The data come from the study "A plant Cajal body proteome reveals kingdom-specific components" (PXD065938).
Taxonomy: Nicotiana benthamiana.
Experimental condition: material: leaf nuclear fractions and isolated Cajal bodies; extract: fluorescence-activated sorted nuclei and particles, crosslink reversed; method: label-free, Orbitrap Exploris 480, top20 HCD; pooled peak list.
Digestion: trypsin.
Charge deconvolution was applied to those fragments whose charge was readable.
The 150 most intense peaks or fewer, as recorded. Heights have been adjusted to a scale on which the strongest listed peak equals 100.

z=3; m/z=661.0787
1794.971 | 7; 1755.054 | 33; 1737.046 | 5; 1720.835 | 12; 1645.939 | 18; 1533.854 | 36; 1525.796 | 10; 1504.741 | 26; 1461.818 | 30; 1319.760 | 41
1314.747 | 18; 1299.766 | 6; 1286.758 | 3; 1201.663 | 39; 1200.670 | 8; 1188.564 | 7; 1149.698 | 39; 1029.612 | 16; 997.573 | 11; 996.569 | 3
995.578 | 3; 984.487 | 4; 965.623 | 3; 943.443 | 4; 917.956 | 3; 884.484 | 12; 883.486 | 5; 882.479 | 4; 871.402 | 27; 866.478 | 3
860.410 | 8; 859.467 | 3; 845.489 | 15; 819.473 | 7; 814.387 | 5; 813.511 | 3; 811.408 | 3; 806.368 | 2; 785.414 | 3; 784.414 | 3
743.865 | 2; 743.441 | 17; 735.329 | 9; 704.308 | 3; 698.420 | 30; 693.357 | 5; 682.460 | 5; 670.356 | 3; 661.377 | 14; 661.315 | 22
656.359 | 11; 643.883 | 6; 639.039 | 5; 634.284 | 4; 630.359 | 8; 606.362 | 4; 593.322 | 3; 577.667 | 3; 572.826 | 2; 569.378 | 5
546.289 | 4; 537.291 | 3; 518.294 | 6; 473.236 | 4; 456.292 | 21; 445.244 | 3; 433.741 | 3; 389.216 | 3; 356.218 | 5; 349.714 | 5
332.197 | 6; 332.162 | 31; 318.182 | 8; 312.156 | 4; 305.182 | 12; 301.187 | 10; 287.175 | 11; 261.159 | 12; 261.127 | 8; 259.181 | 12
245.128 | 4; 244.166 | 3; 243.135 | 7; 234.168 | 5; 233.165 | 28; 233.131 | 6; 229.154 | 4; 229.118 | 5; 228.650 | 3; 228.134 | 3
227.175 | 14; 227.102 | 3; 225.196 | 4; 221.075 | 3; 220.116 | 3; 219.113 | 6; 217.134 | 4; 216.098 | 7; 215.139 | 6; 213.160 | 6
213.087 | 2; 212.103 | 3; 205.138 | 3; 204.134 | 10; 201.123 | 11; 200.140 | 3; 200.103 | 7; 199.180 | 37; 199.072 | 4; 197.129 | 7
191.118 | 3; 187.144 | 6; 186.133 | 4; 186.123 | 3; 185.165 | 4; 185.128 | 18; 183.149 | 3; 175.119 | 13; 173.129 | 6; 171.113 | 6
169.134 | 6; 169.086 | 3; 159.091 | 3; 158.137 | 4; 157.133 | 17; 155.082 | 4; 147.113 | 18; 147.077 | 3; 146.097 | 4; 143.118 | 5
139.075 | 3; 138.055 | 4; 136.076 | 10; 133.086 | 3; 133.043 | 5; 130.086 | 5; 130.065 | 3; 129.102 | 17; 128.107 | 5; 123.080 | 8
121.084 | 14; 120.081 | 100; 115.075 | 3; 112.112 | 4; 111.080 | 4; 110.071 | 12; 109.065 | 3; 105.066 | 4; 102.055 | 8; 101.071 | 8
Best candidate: LIELLLHPSPSVLIPALR 90%
Precursor error: +0.4 ppm
Measured neutral mass: 1980.214 Da
Order not fixed by the main ion series: P8-S9, P10-V12, P15-L17
Peak annotations: 175.119 = y1+, 456.292 = y4+, 228.650 = y4++, 569.378 = y5+, 682.460 = y6+, 965.623 = y9+, 1149.698 = y11+, 1286.758 = y12+, 643.883 = y12++, 813.511 = y15++, 1755.054 = y16+, 227.175 = b2+, 356.218 = b3+, 1299.766 = b12+, 1737.046 = y16-H2O+, 199.180 = a2+, 102.055 = E immonium, 110.071 = H immonium